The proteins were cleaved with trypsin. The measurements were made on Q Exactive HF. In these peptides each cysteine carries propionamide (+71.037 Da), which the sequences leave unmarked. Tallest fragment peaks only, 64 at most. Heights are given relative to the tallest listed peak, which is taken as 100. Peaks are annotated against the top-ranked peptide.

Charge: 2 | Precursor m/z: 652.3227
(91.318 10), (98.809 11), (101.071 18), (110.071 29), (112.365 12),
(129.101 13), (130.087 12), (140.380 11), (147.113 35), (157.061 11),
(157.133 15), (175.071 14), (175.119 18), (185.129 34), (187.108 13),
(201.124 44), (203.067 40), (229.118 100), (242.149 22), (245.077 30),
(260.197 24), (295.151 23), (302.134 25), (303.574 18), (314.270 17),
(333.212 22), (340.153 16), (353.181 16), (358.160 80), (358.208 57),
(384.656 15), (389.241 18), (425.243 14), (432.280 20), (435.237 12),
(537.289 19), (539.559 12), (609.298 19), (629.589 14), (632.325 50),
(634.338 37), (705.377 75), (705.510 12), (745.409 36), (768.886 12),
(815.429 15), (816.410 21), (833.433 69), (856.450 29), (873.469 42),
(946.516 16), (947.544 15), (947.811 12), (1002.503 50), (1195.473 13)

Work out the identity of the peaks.
101.071 immonium Q; 129.101 y1-H2O; 130.087 y1-NH3; 147.113 y1; 175.071 a2; 203.067 b2; 260.197 y2; 302.134 b3; 389.241 y3; 632.325 y5; 745.409 y6; 856.450 y7-NH3; 873.469 y7; 1002.503 y8

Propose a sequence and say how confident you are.
SDVEQLDQEIK
Confidence in the match: almost certain
Also possible: none in contention

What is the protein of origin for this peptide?
Microtubule actin crosslinking factor 1 (MACF1, A0AAA9T0L5), residues 4733 to 4743.

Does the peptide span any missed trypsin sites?
None present.